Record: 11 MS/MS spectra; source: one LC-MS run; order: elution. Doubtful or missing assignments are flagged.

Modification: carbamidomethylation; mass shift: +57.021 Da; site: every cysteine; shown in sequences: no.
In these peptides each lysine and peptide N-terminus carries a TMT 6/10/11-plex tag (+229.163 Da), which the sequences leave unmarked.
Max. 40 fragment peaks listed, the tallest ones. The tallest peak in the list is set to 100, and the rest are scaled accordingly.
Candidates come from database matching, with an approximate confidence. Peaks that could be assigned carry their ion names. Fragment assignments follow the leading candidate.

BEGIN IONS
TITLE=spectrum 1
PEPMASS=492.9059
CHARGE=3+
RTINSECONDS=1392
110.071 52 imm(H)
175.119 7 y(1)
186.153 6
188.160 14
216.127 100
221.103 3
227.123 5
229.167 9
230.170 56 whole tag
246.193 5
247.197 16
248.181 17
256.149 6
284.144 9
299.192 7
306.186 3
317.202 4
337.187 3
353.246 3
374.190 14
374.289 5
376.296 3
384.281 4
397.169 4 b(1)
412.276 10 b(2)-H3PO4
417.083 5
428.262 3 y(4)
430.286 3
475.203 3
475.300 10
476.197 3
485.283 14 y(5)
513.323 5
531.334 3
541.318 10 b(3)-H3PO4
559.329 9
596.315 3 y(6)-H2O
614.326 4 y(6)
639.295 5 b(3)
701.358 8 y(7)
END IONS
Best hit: S[+79.9663]LEHSEGPVGR
Posterior probability: 80%
Not ruled out: SLEHS[+79.9663]EGPVGR, 15%
Protein match: Solute carrier family 38 member 10 (SLC38A10, Q9HBR0); Position in protein: 802-812

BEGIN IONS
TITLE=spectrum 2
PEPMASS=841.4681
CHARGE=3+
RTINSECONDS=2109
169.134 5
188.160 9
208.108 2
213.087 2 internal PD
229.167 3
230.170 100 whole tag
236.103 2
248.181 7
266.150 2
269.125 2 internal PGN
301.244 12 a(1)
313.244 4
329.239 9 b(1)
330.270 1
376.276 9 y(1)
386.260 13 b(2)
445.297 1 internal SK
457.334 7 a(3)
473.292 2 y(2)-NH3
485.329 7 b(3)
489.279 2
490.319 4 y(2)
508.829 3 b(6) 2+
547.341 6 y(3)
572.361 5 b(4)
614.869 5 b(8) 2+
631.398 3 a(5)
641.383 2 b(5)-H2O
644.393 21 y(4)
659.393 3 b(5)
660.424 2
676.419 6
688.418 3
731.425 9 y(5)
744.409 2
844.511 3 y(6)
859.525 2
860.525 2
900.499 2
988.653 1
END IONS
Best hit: VGVSSKPDSS[+79.9663]PVLSPGNK
Posterior probability: 80%
Not ruled out: VGVSSKPDS[+79.9663]SPVLSPGNK, 20%
Protein match: Misshapen-like kinase 1 (MINK1, Q8N4C8); Position in protein: 769-786

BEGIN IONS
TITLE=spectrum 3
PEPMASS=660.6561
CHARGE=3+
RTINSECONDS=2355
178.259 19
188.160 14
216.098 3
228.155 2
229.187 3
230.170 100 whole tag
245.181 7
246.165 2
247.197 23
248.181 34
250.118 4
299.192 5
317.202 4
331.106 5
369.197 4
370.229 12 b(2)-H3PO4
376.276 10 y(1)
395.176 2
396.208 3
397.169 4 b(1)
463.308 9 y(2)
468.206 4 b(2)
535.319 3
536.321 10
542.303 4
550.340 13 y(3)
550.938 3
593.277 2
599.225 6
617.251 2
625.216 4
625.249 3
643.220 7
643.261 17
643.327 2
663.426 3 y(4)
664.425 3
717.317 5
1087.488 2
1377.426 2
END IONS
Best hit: S[+79.9663]APTS[+79.9663]PTATNISSK
Posterior probability: 60%
Not ruled out: S[+79.9663]APT[+79.9663]SPTATNISSK, 10%; S[+79.9663]APTSPTAT[+79.9663]NISSK, 10%; S[+79.9663]APTSPT[+79.9663]ATNISSK, 5%
Protein match: Inactive tyrosine-protein kinase PEAK1 (PEAK1, Q9H792); Position in protein: 568-581

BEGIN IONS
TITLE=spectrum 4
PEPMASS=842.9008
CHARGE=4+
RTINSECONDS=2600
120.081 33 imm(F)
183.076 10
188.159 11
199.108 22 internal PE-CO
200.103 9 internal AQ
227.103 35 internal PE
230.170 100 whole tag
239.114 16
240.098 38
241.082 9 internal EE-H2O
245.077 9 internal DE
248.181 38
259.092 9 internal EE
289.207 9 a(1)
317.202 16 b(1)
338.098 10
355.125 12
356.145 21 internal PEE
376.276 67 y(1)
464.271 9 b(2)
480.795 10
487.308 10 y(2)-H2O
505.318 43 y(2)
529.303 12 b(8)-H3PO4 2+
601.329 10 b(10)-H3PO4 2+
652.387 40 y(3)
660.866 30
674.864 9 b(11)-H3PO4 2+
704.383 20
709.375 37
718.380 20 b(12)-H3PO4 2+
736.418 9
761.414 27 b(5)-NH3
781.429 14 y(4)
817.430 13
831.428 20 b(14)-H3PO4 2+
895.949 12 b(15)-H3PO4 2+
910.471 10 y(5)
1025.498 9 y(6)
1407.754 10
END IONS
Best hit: SFGTRPLS[+79.9663]SGFSPEEAQQQDEEFEK
Posterior probability: 85%
Not ruled out: SFGT[+79.9663]RPLSSGFSPEEAQQQDEEFEK, 10%; SFGTRPLSS[+79.9663]GFSPEEAQQQDEEFEK, 5%
Theoretical neutral mass: 3367.5651 Da; Bond coverage: 8 of 24; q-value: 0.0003; Protein match: 182 kDa tankyrase-1-binding protein (TNKS1BP1, Q9C0C2); Position in protein: 976-1000; Order not fixed by the main ion series: G3-Q19

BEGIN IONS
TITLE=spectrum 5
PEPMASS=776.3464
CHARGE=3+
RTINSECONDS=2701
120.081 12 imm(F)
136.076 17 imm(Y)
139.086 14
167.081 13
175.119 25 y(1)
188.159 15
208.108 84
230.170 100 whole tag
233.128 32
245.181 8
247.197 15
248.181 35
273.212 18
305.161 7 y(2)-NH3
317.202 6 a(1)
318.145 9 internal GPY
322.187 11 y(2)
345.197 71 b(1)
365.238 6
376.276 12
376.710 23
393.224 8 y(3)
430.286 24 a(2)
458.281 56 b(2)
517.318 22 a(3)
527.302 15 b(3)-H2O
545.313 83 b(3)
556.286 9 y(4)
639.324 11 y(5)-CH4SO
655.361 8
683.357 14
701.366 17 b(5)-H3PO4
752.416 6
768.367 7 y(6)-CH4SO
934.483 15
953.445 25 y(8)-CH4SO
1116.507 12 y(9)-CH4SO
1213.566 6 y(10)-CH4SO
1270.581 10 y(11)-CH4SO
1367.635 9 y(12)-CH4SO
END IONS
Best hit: DLSSS[+79.9663]PPGPYGQEM[+15.9949]YAFR
Posterior probability: 65%
Not ruled out: DLSS[+79.9663]SPPGPYGQEM[+15.9949]YAFR, 20%; DLSSSPPGPY[+79.9663]GQEM[+15.9949]YAFR, 10%
Protein match: 5'-AMP-activated protein kinase subunit beta-2 (PRKAB2, O43741); Position in protein: 180-197

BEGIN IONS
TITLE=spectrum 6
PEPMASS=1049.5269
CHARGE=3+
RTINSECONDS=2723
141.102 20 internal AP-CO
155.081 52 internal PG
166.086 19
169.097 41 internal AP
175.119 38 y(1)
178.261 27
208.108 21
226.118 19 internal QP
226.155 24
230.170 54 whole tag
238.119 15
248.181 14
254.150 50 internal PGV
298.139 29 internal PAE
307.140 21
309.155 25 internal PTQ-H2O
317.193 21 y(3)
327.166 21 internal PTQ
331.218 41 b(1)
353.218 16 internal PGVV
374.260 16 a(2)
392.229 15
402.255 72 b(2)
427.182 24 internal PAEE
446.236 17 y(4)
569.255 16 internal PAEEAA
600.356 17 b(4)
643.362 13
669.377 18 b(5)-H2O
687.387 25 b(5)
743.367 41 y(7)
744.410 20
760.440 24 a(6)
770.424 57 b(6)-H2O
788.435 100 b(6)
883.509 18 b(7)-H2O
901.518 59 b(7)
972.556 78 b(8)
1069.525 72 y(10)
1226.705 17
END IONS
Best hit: TAPTSTIAPGVVM[+15.9949]ASS[+79.9663]PALPTQPAEEAAR
Posterior probability: 70%
Not ruled out: TAPTSTIAPGVVM[+15.9949]AS[+79.9663]SPALPTQPAEEAAR, 20%
Protein match: Cyclic AMP-responsive element-binding protein 1 (CREB1, P16220); Position in protein: 242-270

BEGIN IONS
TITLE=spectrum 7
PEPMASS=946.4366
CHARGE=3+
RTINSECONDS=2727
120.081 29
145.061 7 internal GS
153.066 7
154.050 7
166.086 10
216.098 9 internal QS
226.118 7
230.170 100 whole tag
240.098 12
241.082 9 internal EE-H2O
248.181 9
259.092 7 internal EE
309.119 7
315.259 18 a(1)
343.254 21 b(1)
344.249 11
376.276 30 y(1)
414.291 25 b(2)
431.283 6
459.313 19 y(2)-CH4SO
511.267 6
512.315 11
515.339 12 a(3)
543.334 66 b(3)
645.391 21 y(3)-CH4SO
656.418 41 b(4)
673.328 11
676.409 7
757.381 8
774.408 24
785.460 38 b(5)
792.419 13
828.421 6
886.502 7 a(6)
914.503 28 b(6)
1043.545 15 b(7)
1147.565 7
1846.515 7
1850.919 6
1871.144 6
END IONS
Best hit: IAELEEEQSQGSTTNS[+79.9663]DWM[+15.9949]K
Posterior probability: 30%
Not ruled out: IAELEEEQS[+79.9663]QGSTTNSDWM[+15.9949]K, 20%; IAELEEEQSQGS[+79.9663]TTNSDWM[+15.9949]K, 15%; IAELEEEQSQGSTT[+79.9663]NSDWM[+15.9949]K, 10%

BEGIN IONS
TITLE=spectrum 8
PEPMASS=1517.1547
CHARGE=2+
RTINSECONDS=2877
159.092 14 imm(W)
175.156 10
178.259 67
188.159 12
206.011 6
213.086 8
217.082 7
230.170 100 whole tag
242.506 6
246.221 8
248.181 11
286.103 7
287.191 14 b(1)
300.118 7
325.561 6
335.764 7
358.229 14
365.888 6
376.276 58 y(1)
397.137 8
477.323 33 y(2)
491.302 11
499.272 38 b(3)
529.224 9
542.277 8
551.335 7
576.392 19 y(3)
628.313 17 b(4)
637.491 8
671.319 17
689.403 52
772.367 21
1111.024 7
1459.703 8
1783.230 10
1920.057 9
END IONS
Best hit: GPDEAMEDGEEGS[+79.9663]DDEAEWVVTK
Posterior probability: 90%
Theoretical neutral mass: 3032.2888 Da; Bond coverage: 6 of 22; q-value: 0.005; Protein match: EH domain-containing protein 2 (EHD2, Q9NZN4); Position in protein: 426-448; Order not fixed by the main ion series: P2-D3, A5-V20

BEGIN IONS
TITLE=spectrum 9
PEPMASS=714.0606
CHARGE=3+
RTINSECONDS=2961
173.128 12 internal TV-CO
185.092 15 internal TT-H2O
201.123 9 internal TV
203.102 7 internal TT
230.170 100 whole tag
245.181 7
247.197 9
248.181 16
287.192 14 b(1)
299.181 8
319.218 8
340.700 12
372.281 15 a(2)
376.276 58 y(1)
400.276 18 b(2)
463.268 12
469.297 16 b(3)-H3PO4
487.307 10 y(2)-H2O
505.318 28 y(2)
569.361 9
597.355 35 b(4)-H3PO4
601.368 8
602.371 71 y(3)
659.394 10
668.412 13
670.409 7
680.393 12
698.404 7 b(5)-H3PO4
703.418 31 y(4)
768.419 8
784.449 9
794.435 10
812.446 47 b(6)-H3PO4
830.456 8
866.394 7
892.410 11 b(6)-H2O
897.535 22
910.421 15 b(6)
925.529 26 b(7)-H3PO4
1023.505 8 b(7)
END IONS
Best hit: GIS[+79.9663]QTNLITTVTPEK
Posterior probability: 98%
Theoretical neutral mass: 2139.1594 Da; Bond coverage: 8 of 14; Protein match: Band 4.1-like protein 3 (EPB41L3, Q9Y2J2); Position in protein: 458-472; Order not fixed by the main ion series: S3-N6, I8-V11

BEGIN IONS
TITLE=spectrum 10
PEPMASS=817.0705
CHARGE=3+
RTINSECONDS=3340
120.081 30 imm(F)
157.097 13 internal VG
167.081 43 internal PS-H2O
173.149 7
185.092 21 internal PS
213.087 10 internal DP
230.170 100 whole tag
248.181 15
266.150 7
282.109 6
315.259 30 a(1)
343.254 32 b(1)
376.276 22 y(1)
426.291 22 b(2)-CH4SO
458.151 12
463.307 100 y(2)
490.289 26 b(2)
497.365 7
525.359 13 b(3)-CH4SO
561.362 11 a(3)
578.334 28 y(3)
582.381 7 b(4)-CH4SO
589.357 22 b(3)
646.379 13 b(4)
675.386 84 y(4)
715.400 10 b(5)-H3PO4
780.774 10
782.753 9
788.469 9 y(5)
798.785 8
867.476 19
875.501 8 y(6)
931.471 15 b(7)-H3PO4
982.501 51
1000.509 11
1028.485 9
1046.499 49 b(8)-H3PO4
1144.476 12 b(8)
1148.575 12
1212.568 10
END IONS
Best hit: IM[+15.9949]VGS[+79.9663]TDDPSVFSLPDSK
Posterior probability: 75%
Not ruled out: IM[+15.9949]VGST[+79.9663]DDPSVFSLPDSK, 25%
Protein match: 5'-AMP-activated protein kinase subunit beta-2 (PRKAB2, O43741); Position in protein: 35-52

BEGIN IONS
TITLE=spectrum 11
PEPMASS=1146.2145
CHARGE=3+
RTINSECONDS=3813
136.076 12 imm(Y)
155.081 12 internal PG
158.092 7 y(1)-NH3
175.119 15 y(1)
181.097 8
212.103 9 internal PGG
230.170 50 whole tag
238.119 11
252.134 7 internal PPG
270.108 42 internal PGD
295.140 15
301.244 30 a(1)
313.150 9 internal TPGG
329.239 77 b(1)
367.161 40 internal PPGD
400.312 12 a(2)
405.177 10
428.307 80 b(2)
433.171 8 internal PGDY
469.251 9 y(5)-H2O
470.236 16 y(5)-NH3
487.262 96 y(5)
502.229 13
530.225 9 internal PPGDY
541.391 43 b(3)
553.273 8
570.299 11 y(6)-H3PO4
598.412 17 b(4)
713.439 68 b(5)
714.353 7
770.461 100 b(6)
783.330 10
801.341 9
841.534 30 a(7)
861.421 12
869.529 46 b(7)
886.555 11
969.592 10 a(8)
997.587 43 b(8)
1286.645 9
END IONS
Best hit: VVLGDGVQLPPGDYSTTPGGTLFS[+79.9663]TT[+79.9663]PGGTR
Posterior probability: 25%
Not ruled out: VVLGDGVQLPPGDYSTT[+79.9663]PGGTLFSTT[+79.9663]PGGTR, 15%; VVLGDGVQLPPGDY[+79.9663]STTPGGTLFSTT[+79.9663]PGGTR, 10%; VVLGDGVQLPPGDYSTTPGGT[+79.9663]LFSTT[+79.9663]PGGTR, 10%

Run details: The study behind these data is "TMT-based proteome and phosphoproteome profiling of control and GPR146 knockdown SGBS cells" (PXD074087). Species of origin: Homo sapiens. Digestion of the proteins employed trypsin. Acquired on Orbitrap Fusion Lumos with HCD.